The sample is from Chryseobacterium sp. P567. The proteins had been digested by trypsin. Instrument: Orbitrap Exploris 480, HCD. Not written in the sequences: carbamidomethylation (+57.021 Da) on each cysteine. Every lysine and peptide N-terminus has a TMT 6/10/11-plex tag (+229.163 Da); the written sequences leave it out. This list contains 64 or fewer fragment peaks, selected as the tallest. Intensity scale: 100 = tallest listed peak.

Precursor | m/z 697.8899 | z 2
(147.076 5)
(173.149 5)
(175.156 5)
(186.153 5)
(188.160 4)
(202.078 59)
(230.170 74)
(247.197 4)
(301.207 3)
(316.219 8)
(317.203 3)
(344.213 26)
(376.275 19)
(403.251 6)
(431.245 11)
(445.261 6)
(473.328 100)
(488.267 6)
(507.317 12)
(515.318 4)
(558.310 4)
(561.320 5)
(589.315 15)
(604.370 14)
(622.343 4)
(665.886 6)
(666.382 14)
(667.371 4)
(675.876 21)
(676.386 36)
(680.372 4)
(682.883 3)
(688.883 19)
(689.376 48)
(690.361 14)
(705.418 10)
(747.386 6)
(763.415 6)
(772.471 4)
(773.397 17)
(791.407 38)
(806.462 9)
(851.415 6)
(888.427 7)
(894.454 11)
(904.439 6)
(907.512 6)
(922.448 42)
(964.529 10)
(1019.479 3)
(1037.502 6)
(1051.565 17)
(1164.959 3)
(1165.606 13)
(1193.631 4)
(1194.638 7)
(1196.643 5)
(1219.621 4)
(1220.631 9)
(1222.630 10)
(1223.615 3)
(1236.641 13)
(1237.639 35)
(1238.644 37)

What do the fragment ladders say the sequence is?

In neutral form, the 2+ precursor at m/z 697.8899 has a mass of 1393.765 Da.

The y-ion series, read from the C-terminus, with a start of 19.018 (water plus a proton):
y1 376.275: +357.257 = K(+229.16)
y2 473.328: +97.053 = P
y3 604.370: +131.042 = M
y4 705.418: +101.048 = T
y5 806.462: +101.044 = T
y6 907.512: +101.050 = T
y7 964.529: +57.017 = G
y8 1051.565: +87.036 = S
What is left from the last y ion to MH+: 343.21 = N with the terminal +229.16

b series, N-terminal end first, starting from the mass of a proton (1.007):
b1 344.213: +343.206 = N with the terminal +229.16
b2 431.245: +87.032 = S
b3 488.267: +57.022 = G
b4 589.315: +101.048 = T
b5 690.361: +101.046 = T
b6 791.407: +101.046 = T
b7 922.448: +131.041 = M
From the last b ion to the whole peptide (MH+ - H2O): 454.31 = maybe K(+229.16) + P; order not shown

Spectrum assigned to NSGTTTMPK (calc. 1393.764 Da).

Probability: 0.99
Fragment annotation:
376.275	y1
473.328	y2
604.370	y3
705.418	y4
806.462	y5
907.512	y6
964.529	y7
1051.565	y8
344.213	b1
431.245	b2
488.267	b3
589.315	b4
690.361	b5
791.407	b6
922.448	b7
773.397	b6-H2O
904.439	b7-H2O
316.219	a1
403.251	a2
561.320	a4
763.415	a6
894.454	a7
688.883	parent-H2O^2+
689.376	parent-NH3^2+
230.170	whole tag